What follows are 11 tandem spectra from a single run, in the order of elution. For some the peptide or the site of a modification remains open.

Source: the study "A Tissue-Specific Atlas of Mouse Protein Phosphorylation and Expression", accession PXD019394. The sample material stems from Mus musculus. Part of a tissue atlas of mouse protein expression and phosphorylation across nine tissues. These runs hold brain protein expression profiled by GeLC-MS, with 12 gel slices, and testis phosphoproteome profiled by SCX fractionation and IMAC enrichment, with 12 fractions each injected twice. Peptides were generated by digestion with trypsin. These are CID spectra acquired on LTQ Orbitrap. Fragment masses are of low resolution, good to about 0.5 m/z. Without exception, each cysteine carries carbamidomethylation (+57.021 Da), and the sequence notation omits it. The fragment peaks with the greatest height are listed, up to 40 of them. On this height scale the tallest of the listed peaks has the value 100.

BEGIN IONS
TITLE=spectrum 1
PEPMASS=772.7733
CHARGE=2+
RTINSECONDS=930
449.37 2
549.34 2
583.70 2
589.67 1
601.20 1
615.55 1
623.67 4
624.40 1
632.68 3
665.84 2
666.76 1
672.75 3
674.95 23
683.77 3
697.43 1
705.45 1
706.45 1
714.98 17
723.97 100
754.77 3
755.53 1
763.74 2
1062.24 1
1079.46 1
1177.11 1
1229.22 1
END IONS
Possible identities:
1) SLS[Phospho]DSES[Phospho]DDSKSK [35%]
2) SLS[Phospho]DSESDDSKS[Phospho]K [10%]
3) S[Phospho]LSDSES[Phospho]DDSKSK [10%]
4) SLS[Phospho]DSESDDS[Phospho]KSK [10%]
Positional isomers that this scan does not fully resolve.
Fragment annotation, assuming the first:
601.20,b6-H3PO4
623.67,y11-H3PO4 2+
672.75,y11 2+
723.97,prec-H3PO4 2+
1079.46,y10-H3PO4

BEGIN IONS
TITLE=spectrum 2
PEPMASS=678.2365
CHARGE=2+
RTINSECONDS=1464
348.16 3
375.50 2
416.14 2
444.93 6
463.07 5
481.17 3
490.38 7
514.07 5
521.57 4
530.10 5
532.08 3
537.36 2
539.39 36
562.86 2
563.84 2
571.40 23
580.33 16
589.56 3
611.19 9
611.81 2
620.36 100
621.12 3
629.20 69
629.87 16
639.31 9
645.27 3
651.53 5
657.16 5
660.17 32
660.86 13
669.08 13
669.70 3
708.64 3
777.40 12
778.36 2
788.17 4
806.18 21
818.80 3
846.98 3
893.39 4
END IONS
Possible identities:
1) [Gln->pyro-Glu]-QS[Phospho]PSSS[Phospho]PTHER [90%]
2) [Gln->pyro-Glu]-QS[Phospho]PSS[Phospho]SPTHER [5%]
Positional isomers that this scan does not fully resolve.
Bonds covered: 4 of 10
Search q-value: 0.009
Residues the ladder does not order: Q1-S2, P3-S4, P7-R11
Fragment annotation, assuming the first:
348.16,a3
463.07,b4
532.08,b5-H2O
539.39,y9 2+
629.20,prec-H3PO4 2+
639.31,y5
669.08,prec-H2O 2+
806.18,y6
893.39,y7

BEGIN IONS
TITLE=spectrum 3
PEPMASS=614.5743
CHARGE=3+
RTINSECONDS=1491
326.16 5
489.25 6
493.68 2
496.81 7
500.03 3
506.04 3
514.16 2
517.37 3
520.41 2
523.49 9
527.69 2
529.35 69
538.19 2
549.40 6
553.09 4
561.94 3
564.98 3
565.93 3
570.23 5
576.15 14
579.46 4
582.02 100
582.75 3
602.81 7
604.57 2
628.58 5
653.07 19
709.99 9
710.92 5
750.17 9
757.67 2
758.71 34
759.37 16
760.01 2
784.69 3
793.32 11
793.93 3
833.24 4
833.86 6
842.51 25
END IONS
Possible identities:
1) SAS[Phospho]PDYNRTNS[Phospho]PSSAK [40%]
2) SAS[Phospho]PDYNRT[Phospho]NSPSSAK [30%]
3) SAS[Phospho]PDY[Phospho]NRTNSPSSAK [15%]
Positional isomers that this scan does not fully resolve.
Fragment annotation, assuming the first:
326.16,b3
489.25,y5
514.16,y9 2+
529.35,y14-H3PO4 3+
538.19,b5
582.02,prec-H3PO4 3+
628.58,b11-H3PO4 2+
653.07,y11 2+
709.99,y13-H3PO4 2+
750.17,y13-H2O 2+ or y13-NH3 2+
758.71,y13 2+
793.32,y14-H3PO4 2+
842.51,y14 2+

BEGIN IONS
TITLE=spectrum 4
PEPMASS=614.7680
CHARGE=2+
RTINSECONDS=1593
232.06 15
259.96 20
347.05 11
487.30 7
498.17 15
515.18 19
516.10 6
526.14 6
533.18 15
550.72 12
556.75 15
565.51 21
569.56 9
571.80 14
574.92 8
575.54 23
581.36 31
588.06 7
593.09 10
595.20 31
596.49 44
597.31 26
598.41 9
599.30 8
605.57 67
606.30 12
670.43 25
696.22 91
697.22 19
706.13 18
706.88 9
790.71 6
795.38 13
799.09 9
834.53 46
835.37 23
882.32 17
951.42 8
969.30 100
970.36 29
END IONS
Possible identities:
1) CVSSVTPSS[Phospho]PK [70%]
2) CVSSVTPS[Phospho]SPK [20%]
3) CVSSVT[Phospho]PSSPK [5%]
Positional isomers that this scan does not fully resolve.
Fragment annotation, assuming the first:
232.06,a2
259.96,b2
347.05,b3
498.17,y4
515.18,b5-H2O
516.10,b5-H2O M+1
533.18,b5
595.20,y5
605.57,prec-H2O 2+
696.22,y6
697.22,y6 M+1
795.38,y7
882.32,y8
951.42,y9-H2O
969.30,y9
970.36,y9 M+1

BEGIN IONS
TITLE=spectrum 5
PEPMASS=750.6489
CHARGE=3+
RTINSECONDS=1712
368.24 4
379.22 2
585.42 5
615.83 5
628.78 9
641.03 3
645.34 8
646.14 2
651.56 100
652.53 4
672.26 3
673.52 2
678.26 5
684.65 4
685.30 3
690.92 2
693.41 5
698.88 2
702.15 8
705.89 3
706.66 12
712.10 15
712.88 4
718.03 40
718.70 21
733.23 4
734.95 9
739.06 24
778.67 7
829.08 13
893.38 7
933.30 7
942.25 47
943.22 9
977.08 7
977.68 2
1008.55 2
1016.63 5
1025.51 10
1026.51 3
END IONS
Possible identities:
1) AES[Phospho]PETSAVESTQST[Phospho]PQKGR [40%]
2) AES[Phospho]PETSAVESTQS[Phospho]TPQKGR [20%]
3) AES[Phospho]PETSAVES[Phospho]TQSTPQKGR [15%]
4) AES[Phospho]PETSAVEST[Phospho]QSTPQKGR [5%]
Positional isomers that this scan does not fully resolve.
Fragment annotation, assuming the first:
368.24,b3
628.78,y17 3+
651.56,y18-H3PO4 3+
718.03,prec-H3PO4 3+
734.95,y13 2+
778.67,y14 2+
829.08,y15 2+
942.25,y17 2+
1025.51,y18 2+

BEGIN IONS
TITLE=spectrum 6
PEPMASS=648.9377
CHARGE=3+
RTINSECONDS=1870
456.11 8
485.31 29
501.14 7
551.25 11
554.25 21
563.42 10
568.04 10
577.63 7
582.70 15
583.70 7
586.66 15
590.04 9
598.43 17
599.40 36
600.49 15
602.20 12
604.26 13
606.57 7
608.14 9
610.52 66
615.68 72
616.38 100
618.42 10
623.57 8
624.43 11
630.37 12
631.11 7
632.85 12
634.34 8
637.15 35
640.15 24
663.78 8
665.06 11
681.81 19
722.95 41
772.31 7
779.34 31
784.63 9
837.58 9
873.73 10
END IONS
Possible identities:
1) AGAGMITQHS[Phospho]STAS[Phospho]PVNR [35%]
2) AGAGMITQHSS[Phospho]TAS[Phospho]PVNR [35%]
3) AGAGMITQHSST[Phospho]AS[Phospho]PVNR [10%]
Positional isomers that this scan does not fully resolve.
Fragment annotation, assuming the first:
456.11,y8 2+
485.31,y4
501.14,b6
554.25,y5-H3PO4
598.43,b13-H3PO4 2+
602.20,b7
608.14,y10 2+
616.38,prec-H3PO4 3+
634.34,y5-H2O
681.81,b14-H3PO4 2+
722.95,y12 2+
779.34,y13 2+ or b15 2+

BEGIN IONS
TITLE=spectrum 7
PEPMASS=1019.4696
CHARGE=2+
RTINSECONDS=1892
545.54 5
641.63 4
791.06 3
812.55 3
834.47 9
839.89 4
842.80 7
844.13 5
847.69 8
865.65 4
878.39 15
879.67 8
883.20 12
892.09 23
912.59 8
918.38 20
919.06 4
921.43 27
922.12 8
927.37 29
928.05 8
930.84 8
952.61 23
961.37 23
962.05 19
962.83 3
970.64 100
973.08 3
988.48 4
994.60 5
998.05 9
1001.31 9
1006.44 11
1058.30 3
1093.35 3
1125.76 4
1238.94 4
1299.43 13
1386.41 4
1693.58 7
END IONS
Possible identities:
1) SPAPSNPTLS[Phospho]PST[Phospho]PAKTPK [35%]
2) SPAPSNPTLS[Phospho]PS[Phospho]TPAKTPK [10%]
3) SPAPSNPTLS[Phospho]PSTPAKT[Phospho]PK [10%]
4) SPAPSNPTLSPS[Phospho]T[Phospho]PAKTPK [5%]
Positional isomers that this scan does not fully resolve.
Fragment annotation, assuming the first:
641.63,y6
791.06,y14-H2O 2+
834.47,y15-H2O 2+
865.65,b9
878.39,y17-H3PO4 2+
892.09,y16 2+
918.38,y17-H2O 2+
927.37,y17 2+ or y18-H3PO4 2+
970.64,prec-H3PO4 2+
988.48,y9-H2O
1006.44,y9
1299.43,b13-H3PO4
1693.58,b16

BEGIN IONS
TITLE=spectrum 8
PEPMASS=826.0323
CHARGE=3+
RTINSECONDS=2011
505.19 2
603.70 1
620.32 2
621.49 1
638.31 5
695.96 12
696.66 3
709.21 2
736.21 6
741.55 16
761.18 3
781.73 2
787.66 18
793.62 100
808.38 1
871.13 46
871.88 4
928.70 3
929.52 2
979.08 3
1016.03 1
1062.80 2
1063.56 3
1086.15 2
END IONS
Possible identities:
1) SS[Phospho]PPATDPGPVPSS[Phospho]PSQEPPTKR [50%]
2) SS[Phospho]PPATDPGPVPSSPSQEPPT[Phospho]KR [10%]
3) SS[Phospho]PPATDPGPVPSSPS[Phospho]QEPPTKR [10%]
4) S[Phospho]SPPATDPGPVPSS[Phospho]PSQEPPTKR [5%]
Positional isomers that this scan does not fully resolve.
Fragment annotation, assuming the first:
695.96,y12 2+
696.66,y13-H3PO4 2+
736.21,b7
741.55,y21 3+
793.62,prec-H3PO4 3+
871.13,y16 2+
928.70,y17 2+
979.08,y18 2+

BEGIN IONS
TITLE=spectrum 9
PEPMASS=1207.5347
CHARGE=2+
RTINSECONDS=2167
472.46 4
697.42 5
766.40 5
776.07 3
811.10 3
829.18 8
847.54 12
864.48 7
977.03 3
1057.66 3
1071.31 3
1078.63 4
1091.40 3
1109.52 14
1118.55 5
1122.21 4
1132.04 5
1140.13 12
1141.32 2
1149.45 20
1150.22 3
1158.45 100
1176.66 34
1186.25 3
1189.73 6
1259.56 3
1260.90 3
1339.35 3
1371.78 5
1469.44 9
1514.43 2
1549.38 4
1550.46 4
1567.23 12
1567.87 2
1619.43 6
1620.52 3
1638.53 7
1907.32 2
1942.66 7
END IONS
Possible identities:
1) TQESCGIAPLT[Phospho]PSQS[Phospho]PKPEAR [85%]
2) TQESCGIAPLTPS[Phospho]QS[Phospho]PKPEAR [5%]
Positional isomers that this scan does not fully resolve.
Bonds covered: 7 of 20
Residues the ladder does not order: T1-I7, P9-L10, P12-Q14, P16-K17, P18-R21
Fragment annotation, assuming the first:
697.42,y6
766.40,y7-H3PO4
829.18,b8-H2O
847.54,b8
864.48,y7
1057.66,b10
1078.63,y10-H3PO4
1158.45,prec-H3PO4 2+
1176.66,y10
1259.56,y11-H3PO4
1339.35,y11-H2O
1469.44,y13-H3PO4
1619.43,b15-H3PO4
1638.53,y14
1942.66,b17

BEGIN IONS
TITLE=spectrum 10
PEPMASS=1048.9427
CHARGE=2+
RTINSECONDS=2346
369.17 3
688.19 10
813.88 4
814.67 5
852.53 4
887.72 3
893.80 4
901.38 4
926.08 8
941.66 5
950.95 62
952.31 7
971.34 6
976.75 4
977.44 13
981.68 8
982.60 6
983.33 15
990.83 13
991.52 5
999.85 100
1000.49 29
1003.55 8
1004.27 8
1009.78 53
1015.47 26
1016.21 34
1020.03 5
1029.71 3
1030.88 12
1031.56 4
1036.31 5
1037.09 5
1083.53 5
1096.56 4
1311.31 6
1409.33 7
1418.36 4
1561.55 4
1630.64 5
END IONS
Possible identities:
1) RLSQS[Phospho]SYQDSESLS[Phospho]PPR [20%]
2) RLS[Phospho]QSSYQDSESLS[Phospho]PPR [20%]
3) RLSQSS[Phospho]YQDSESLS[Phospho]PPR [20%]
4) RLSQSSYQDS[Phospho]ESLS[Phospho]PPR [5%]
Positional isomers that this scan does not fully resolve.
Fragment annotation, assuming the first:
369.17,y3
952.31,y8
999.85,prec-H3PO4 2+
1561.55,b13
1630.64,b14-H3PO4

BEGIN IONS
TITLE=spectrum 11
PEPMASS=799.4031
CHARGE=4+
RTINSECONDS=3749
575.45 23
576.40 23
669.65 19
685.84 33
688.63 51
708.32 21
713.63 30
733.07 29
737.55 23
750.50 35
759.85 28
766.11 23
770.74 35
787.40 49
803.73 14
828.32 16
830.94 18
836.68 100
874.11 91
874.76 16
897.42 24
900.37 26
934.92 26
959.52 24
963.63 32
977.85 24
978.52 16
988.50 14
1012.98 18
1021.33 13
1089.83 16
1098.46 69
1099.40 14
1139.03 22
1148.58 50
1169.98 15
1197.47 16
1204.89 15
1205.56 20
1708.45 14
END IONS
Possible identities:
1) ATEEPS[Phospho]GTGSDELIKSDQVNGVLVLSLLDK [30%]
2) ATEEPSGTGS[Phospho]DELIKSDQVNGVLVLSLLDK [20%]
3) AT[Phospho]EEPSGTGSDELIKSDQVNGVLVLSLLDK [15%]
4) ATEEPSGT[Phospho]GSDELIKSDQVNGVLVLSLLDK [15%]
Positional isomers that this scan does not fully resolve.
Fragment annotation, assuming the first:
575.45,y5
688.63,y6
787.40,y7
900.37,y8
963.63,b18 2+
977.85,y18 2+
1012.98,b19 2+
1021.33,b20-H3PO4 2+
1098.46,b21 2+
1139.03,b22-H2O 2+
1204.89,b23 2+
1205.56,b24-H3PO4 2+